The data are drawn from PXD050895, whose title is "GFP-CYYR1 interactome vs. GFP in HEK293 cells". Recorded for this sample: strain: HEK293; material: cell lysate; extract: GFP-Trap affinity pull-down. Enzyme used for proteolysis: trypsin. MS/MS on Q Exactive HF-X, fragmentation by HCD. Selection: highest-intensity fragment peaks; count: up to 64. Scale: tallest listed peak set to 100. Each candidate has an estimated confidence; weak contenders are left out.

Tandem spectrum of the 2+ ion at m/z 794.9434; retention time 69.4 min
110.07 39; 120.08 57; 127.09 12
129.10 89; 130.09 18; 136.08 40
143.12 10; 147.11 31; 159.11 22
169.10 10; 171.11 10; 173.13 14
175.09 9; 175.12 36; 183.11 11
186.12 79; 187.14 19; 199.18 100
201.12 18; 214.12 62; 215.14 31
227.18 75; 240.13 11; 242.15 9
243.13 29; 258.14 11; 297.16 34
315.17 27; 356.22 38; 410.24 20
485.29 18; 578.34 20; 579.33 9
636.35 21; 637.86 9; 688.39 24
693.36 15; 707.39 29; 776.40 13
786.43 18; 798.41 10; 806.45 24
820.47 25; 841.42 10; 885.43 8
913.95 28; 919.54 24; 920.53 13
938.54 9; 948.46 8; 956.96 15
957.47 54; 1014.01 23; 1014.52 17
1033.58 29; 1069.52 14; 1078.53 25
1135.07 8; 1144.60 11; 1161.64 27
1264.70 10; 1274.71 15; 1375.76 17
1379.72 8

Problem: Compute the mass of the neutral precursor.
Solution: The expression (m/z − 1.00728) × 2 evaluates to 1587.872 Da.

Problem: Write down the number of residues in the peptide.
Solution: Length: 13 residues.

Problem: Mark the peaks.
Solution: 147.11: y1, 578.34: y4, 693.36: y5, 806.45: y6, 919.54: y7, 1033.58: y8, 1161.64: y9, 637.86: y10++, 1375.76: y11, 688.39: y11++, 214.12: b2, 315.17: b3, 129.10: y1-H2O, 130.09: y1-NH3, 258.14: y2-NH3, 1144.60: y9-NH3, 297.16: b3-H2O, 410.24: b4-H2O, 186.12: a2, 786.43: precursor-NH3++, 120.08: imm F

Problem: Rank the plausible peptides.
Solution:
1) NVTLQNIIDRFQK (99%)

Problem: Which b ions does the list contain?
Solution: b2 and b3.

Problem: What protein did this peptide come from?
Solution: E3 ubiquitin-protein ligase Midline-1 (MID1, O15344), residues 76 to 88; number of other genes with the same peptide: 1.

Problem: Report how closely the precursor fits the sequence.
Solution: The m/z should be 794.9439 in theory, so the error is -0.7 ppm.